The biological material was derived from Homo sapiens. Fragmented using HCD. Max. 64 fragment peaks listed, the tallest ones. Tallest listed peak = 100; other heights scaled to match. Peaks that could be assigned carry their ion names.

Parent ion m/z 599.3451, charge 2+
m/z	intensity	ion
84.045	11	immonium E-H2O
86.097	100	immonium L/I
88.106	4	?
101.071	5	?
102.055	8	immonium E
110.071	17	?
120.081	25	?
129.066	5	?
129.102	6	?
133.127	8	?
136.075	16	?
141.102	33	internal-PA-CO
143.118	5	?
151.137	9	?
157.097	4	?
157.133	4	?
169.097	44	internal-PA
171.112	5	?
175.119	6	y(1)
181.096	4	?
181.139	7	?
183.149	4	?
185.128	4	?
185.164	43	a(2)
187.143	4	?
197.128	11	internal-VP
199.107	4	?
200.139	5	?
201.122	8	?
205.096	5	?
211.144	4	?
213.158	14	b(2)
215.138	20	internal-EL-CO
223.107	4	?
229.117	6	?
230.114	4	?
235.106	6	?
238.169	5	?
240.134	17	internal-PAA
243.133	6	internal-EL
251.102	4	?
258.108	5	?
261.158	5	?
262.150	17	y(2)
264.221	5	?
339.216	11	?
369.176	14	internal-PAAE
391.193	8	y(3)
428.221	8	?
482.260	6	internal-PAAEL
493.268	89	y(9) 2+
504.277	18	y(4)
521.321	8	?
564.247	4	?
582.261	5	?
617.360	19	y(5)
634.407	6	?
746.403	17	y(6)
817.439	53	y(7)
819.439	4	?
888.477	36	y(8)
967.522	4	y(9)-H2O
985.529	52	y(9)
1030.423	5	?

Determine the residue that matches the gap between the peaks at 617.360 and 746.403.
Observed 129.043, residue mass 129.043, matched to glutamate (E).

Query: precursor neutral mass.
1196.676 Da, calculated as (m/z − 1.00728) × 2.

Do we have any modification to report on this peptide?
None.

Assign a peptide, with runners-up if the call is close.
1. LVPAAELLESR (0.99)